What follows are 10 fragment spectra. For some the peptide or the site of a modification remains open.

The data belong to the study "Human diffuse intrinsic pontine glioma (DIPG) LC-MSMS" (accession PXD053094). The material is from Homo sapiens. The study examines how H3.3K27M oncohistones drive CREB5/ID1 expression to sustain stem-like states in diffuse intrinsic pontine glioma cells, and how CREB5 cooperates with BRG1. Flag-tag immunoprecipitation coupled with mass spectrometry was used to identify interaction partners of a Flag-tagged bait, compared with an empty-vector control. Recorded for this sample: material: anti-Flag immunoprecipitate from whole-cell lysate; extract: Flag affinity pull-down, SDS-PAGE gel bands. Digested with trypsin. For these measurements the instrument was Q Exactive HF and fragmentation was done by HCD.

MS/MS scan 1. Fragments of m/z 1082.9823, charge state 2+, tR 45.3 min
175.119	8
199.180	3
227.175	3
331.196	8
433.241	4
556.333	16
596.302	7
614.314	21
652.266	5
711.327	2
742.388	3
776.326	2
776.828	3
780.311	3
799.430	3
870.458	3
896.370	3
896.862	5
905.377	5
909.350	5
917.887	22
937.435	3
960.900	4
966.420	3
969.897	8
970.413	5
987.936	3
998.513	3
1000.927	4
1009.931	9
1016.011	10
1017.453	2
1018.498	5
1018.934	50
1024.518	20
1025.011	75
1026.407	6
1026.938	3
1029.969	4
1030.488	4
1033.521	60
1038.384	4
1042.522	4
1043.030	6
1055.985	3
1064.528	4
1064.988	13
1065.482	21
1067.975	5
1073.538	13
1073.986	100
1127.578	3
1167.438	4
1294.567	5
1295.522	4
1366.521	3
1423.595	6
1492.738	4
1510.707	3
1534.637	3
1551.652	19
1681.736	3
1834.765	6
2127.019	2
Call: ILEQEEEEEQAGKPGEPSK with a calcium ion in place of two protons (+37.947 Da); the site is not settled
Probability: 0.90
Next best: none
Taxon: Homo sapiens
Precursor neutral mass: 2163.950 Da
Assignments: 331.196 = y(3); 614.314 = y(6); 799.430 = y(8); 870.458 = y(9); 998.513 = y(10); 1127.578 = y(11); 776.828 = y(14)(2+); 905.377 = y(16)(2+); 969.897 = y(17)(2+); 227.175 = b(2); 780.311 = b(6); 909.350 = b(7); 1038.384 = b(8); 1167.438 = b(9); 1366.521 = b(11); 1551.652 = b(13); 776.326 = b(13)(2+); 1834.765 = b(16); 917.887 = b(16)(2+); 966.420 = b(17)(2+); 1009.931 = b(18)(2+); 896.370 = y(16)-H2O(2+); 896.862 = y(16)-NH3(2+); 960.900 = y(17)-H2O(2+); 596.302 = b(5)-NH3; 1534.637 = b(13)-NH3; 1000.927 = b(18)-H2O(2+); 199.180 = a(2); 1073.986 = precursor-H2O(2+)

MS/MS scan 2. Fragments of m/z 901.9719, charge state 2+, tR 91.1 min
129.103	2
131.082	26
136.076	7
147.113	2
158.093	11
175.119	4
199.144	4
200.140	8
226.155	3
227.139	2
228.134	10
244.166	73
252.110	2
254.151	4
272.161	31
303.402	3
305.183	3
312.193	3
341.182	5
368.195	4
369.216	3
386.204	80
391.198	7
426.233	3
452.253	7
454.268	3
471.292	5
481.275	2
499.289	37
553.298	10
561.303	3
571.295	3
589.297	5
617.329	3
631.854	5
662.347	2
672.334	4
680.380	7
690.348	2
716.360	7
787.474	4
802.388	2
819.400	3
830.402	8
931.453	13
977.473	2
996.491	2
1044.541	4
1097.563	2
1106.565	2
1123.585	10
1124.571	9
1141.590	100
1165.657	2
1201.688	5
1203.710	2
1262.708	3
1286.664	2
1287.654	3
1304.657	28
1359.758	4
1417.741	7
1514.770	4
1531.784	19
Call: (+57.02)-TINLYPLTNYTFGTK
Probability: 0.65
Next best: none
Precursor neutral mass: 1801.929 Da
Assignments: 147.113 = y(1); 305.183 = y(3); 452.253 = y(4); 553.298 = y(5); 716.360 = y(6); 830.402 = y(7); 931.453 = y(8); 1044.541 = y(9); 1141.590 = y(10); 571.295 = y(10)(2+); 1304.657 = y(11); 1417.741 = y(12); 1531.784 = y(13); 272.161 = b(2); 386.204 = b(3); 499.289 = b(4); 662.347 = b(5); 129.103 = y(1)-H2O; 1123.585 = y(10)-H2O; 1124.571 = y(10)-NH3; 1514.770 = y(13)-NH3; 254.151 = b(2)-H2O; 368.195 = b(3)-H2O; 481.275 = b(4)-H2O; 131.082 = a(1); 244.166 = a(2); 471.292 = a(4); 200.140 = internal IN-CO; 228.134 = internal IN; 312.193 = internal PLT; 391.198 = internal NLY; 426.233 = internal PLTN; 589.297 = internal PLTNY; 690.348 = internal PLTNYT; 136.076 = immonium Y

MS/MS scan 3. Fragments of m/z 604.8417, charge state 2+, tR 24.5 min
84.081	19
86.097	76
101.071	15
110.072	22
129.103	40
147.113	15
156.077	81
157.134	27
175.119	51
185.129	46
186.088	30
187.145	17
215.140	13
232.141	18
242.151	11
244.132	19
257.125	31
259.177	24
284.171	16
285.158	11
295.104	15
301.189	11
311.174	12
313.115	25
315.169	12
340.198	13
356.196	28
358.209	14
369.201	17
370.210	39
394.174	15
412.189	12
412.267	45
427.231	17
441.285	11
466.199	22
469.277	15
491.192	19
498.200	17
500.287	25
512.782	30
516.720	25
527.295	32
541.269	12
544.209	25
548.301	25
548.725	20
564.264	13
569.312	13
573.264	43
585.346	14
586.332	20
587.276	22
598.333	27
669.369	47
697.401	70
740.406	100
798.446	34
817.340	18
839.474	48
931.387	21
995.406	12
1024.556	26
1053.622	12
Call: IAGQVAAAN(+0.98)KKH
Probability: 0.99
Next best: none
Formula: C52H89N17O16
Taxon: Homo sapiens
Precursor neutral mass: 1207.669 Da
Order not shown by the fragments: none
Assignments: 156.077 = y(1); 284.171 = y(2); 412.267 = y(3); 527.295 = y(4); 598.333 = y(5); 669.369 = y(6); 740.406 = y(7); 839.474 = y(8); 1024.556 = y(10); 512.782 = y(10)(2+); 548.301 = y(11)(2+); 185.129 = b(2); 242.151 = b(3); 370.210 = b(4); 469.277 = b(5); 157.134 = a(2); 441.285 = a(5); 186.088 = internal GQ; 244.132 = internal N(+0.98)K; 257.125 = internal AGQ; 285.158 = internal GQV; 315.169 = internal AN(+0.98)K; 356.196 = internal AGQV; 84.081 = immonium K-NH3; 86.097 = immonium L/I; 101.071 = immonium Q; 110.072 = immonium H

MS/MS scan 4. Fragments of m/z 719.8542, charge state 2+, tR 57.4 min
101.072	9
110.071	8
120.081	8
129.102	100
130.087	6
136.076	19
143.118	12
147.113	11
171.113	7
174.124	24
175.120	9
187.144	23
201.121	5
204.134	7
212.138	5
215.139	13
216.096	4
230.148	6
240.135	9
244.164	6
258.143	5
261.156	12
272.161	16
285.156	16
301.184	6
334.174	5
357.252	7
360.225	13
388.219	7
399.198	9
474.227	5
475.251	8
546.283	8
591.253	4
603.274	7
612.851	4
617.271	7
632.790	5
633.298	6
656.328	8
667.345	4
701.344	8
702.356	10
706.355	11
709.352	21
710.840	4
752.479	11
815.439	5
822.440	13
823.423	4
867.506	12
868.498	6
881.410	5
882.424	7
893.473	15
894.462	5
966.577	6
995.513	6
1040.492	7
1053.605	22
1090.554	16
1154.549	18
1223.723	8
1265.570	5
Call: (+57.02)-VQNM(+15.99)ALYADVGGK
Probability: 0.70
Next best: none
Precursor neutral mass: 1437.694 Da
Assignments: 147.113 = y(1); 204.134 = y(2); 261.156 = y(3); 360.225 = y(4); 475.251 = y(5); 546.283 = y(6); 709.352 = y(7); 822.440 = y(8); 893.473 = y(9); 1154.549 = y(11); 285.156 = b(2); 399.198 = b(3); 617.271 = b(5); 130.087 = y(1)-NH3; 1090.554 = y(11)-CH4SO; 1265.570 = y(12)-NH3; 633.298 = y(12)-NH3(2+); 129.102 = a(1); 710.840 = precursor-H2O(2+); 101.072 = immonium Q; 136.076 = immonium Y

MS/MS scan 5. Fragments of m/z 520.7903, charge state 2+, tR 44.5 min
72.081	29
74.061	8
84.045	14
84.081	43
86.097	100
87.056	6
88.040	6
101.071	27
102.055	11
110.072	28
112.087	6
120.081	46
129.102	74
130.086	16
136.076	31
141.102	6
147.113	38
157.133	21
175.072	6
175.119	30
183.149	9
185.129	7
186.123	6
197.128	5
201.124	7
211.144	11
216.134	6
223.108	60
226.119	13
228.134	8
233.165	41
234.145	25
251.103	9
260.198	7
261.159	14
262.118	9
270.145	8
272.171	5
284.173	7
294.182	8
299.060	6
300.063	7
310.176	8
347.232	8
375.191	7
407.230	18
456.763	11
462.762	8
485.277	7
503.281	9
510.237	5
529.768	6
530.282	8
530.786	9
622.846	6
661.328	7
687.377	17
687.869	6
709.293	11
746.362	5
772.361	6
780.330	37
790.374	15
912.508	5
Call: unidentified
Precursor neutral mass: 1039.566 Da

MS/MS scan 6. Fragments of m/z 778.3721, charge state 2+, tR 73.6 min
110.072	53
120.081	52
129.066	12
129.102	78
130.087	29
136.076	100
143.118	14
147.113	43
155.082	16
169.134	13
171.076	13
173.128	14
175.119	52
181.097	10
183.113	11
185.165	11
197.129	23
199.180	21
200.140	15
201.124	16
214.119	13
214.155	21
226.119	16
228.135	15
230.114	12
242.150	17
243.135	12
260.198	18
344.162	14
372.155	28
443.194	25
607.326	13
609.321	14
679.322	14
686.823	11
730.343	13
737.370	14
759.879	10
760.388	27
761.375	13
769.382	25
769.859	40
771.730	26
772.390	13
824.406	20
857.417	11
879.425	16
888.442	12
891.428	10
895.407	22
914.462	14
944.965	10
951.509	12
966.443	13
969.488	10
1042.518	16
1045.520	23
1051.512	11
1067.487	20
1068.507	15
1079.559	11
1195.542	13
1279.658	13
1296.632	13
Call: C(+71.04)TAEQTLQSDFLK with an M+1 precursor
Probability: 0.60
Next best: none
Precursor neutral mass: 1554.730 Da (M+1 peak)
Assignments: 147.113 = y(1); 260.198 = y(2); 609.321 = y(5); 737.370 = y(6); 951.509 = y(8); 1079.559 = y(9); 1279.658 = y(11); 129.102 = y(1)-H2O; 130.087 = y(1)-NH3; 120.081 = immonium F

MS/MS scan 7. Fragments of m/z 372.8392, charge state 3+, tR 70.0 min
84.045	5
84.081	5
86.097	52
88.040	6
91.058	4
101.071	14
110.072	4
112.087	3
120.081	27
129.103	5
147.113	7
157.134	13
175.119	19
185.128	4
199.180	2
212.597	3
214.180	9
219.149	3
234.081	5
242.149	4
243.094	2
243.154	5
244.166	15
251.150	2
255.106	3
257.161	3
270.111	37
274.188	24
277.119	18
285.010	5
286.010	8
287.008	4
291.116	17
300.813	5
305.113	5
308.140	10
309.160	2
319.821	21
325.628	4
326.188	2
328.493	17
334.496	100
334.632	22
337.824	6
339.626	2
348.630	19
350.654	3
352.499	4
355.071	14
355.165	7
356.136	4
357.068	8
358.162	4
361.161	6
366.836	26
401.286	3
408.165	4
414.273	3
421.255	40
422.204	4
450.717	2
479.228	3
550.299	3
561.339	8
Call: DGTGVVEFVR, carrying a calcium ion in place of two protons (+37.947 Da) at an undetermined site
Probability: 0.30
Next best: none
Precursor neutral mass: 1115.496 Da
Assignments: 175.119 = y(1); 274.188 = y(2); 421.255 = y(3); 422.204 = y(7)(2+); 334.496 = y(9)(3+); 257.161 = y(2)-NH3; 88.040 = a(1); 366.836 = precursor-H2O(3+); 112.087 = immonium R-NH3; 120.081 = immonium F

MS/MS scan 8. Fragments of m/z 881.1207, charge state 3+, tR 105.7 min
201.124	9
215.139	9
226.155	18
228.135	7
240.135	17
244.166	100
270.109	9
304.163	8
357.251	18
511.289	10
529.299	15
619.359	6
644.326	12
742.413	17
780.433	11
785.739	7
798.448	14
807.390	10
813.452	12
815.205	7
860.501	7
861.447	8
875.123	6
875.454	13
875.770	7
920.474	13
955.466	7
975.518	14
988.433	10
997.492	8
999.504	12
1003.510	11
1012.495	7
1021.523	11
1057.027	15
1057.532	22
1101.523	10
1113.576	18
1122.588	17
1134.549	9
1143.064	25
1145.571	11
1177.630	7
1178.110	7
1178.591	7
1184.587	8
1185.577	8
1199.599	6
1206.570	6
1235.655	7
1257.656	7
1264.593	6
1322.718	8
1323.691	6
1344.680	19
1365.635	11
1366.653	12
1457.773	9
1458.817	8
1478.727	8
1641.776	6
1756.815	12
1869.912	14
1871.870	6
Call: ASEKLDYITYLSIFDQLFDIPK and a sodium ion in place of a proton (+21.982 Da), position not fixed by the fragments
Probability: 0.90
Next best: none
Taxon: Homo sapiens
Precursor neutral mass: 2640.340 Da
Assignments: 244.166 = y(2); 357.251 = y(3); 860.501 = y(7); 997.492 = y(8); 1257.656 = y(10); 1344.680 = y(11); 1457.773 = y(12); 861.447 = y(14)(2+); 1057.027 = y(17)(2+); 1113.576 = y(18)(2+); 1177.630 = y(19)(2+); 529.299 = b(5); 644.326 = b(6); 807.390 = b(7); 920.474 = b(8); 1021.523 = b(9); 1184.587 = b(10); 955.466 = b(16)(2+); 1143.064 = b(19)(2+); 1199.599 = b(20)(2+); 226.155 = y(2)-H2O; 270.109 = b(3)-H2O; 511.289 = b(5)-H2O; 1003.510 = b(9)-H2O; 1134.549 = b(19)-NH3(2+); 875.123 = precursor-H2O(3+); 875.454 = precursor-NH3(3+); 201.124 = internal LS; 215.139 = internal IT; 1057.532 = y(17)(2+) isotope

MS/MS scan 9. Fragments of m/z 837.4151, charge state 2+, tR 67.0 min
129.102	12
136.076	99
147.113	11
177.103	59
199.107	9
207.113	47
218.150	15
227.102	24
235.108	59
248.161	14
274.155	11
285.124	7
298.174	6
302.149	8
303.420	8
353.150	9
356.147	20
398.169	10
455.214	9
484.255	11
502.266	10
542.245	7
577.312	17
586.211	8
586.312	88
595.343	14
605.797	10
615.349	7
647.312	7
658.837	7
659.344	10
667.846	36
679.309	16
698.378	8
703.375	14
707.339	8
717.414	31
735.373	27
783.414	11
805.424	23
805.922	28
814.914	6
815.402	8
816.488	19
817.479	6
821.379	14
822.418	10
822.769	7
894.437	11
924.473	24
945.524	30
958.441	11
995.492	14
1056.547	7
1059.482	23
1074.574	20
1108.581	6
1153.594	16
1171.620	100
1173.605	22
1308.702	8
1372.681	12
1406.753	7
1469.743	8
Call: (+57.02)-FPSLLTHNENM(+15.99)VAK
Probability: 0.75
Next best: none
Precursor neutral mass: 1672.816 Da
Assignments: 147.113 = y(1); 218.150 = y(2); 707.339 = y(6); 821.379 = y(7); 958.441 = y(8); 1059.482 = y(9); 1372.681 = y(12); 1469.743 = y(13); 735.373 = y(13)(2+); 302.149 = b(2); 502.266 = b(4); 615.349 = b(5); 484.255 = b(8)(2+); 605.797 = b(10)(2+); 679.309 = b(11)(2+); 129.102 = y(1)-H2O; 894.437 = y(8)-CH4SO; 995.492 = y(9)-CH4SO; 703.375 = y(13)-CH4SO(2+); 698.378 = b(6)-H2O; 177.103 = a(1); 274.155 = a(2); 805.424 = precursor-CH4SO(2+); 298.174 = internal PSL; 805.922 = precursor-CH4SO(2+) isotope

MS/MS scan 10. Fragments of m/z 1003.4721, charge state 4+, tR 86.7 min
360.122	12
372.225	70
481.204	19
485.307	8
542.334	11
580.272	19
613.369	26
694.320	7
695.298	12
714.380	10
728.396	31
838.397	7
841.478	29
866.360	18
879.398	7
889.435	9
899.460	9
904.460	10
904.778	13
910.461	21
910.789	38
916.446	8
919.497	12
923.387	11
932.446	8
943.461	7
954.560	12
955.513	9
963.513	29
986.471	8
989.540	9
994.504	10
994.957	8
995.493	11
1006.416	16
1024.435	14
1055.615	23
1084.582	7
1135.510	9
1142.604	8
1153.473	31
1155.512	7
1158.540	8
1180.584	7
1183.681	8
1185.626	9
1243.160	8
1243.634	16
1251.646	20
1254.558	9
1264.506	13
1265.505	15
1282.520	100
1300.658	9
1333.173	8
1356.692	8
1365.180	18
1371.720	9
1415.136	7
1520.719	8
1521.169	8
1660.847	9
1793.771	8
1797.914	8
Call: (+43.01)-ATEHVNGNGTEEPM(+15.99)DTTSAVIHSENFQTLLDAGLPQK
Probability: 0.60
Next best: none
Precursor neutral mass: 4009.859 Da
Assignments: 372.225 = y(3); 485.307 = y(4); 542.334 = y(5); 613.369 = y(6); 728.396 = y(7); 841.478 = y(8); 954.560 = y(9); 1055.615 = y(10); 1183.681 = y(11); 1660.847 = y(15); 1797.914 = y(16); 899.460 = y(16)(2+); 1084.582 = y(20)(2+); 1185.626 = y(22)(2+); 1365.180 = y(25)(2+); 910.461 = y(25)(3+); 695.298 = b(6); 866.360 = b(8); 923.387 = b(9); 1024.435 = b(10); 1153.473 = b(11); 1282.520 = b(12); 714.380 = y(13)-NH3(2+); 1333.173 = y(25)-CH4SO(2+); 1006.416 = b(10)-H2O; 1264.506 = b(12)-H2O; 1265.505 = b(12)-NH3; 360.122 = internal PM(+15.99)D; 910.789 = y(25)(3+) isotope